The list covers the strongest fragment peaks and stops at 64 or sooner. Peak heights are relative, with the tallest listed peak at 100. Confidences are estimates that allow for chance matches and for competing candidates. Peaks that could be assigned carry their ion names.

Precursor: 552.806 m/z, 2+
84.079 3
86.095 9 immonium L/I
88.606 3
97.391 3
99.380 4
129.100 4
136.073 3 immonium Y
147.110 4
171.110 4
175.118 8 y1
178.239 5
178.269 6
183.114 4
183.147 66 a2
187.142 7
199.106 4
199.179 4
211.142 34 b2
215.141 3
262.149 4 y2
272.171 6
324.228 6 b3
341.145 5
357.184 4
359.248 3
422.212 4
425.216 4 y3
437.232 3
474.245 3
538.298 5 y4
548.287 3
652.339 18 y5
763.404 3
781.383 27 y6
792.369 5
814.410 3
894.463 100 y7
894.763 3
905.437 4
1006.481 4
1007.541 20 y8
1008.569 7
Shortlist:
1) PILENLYSR, probability 0.99
Modified residues: none; Formula: C50H81N13O15; Intensity explained: 72%; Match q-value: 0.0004; Neutral mass: 1103.597 Da

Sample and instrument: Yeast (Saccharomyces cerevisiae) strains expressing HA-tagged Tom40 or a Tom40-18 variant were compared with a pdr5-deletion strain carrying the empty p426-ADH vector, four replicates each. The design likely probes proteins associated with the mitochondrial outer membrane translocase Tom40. Sample details: organism: Saccharomyces cerevisiae. Digestion was done with trypsin. Fragment ions were generated by HCD.